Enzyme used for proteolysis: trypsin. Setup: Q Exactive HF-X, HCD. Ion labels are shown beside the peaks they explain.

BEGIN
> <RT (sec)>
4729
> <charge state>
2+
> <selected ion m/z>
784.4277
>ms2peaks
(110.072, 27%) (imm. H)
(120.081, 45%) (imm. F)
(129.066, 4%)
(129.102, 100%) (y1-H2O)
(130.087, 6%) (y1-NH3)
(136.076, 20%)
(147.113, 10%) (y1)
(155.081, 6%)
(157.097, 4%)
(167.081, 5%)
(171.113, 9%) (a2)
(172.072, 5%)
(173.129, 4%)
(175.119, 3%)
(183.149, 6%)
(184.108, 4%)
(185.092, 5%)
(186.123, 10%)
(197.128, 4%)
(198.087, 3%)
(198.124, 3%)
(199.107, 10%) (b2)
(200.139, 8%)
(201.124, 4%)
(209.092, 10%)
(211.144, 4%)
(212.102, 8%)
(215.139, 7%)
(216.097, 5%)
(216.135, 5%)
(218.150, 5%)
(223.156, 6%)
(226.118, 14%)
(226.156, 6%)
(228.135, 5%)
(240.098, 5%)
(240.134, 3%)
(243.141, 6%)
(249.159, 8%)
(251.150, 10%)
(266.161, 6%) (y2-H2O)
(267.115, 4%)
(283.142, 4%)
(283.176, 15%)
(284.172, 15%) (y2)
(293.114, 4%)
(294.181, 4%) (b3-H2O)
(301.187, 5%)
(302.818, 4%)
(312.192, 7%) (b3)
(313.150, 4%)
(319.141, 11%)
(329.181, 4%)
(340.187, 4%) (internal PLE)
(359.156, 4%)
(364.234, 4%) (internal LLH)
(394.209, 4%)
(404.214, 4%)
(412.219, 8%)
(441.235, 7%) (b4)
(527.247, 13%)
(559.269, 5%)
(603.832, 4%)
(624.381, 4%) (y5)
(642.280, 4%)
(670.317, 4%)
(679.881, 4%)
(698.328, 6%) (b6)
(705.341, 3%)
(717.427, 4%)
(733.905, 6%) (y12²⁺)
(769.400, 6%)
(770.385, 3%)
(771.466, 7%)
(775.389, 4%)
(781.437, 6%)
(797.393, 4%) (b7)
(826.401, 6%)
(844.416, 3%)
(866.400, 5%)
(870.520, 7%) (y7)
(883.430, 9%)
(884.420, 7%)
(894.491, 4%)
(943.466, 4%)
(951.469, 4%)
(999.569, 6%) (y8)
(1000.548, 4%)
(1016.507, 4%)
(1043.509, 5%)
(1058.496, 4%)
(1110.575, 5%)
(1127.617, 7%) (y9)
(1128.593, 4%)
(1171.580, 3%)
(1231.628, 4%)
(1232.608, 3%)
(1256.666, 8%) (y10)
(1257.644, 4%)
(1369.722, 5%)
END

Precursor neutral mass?
1566.841 Da, calculated as (m/z − 1.00728) × 2.

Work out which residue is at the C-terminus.
K, lysine.

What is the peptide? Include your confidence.
TPLEQEVFNLLHK (prob. 0.99)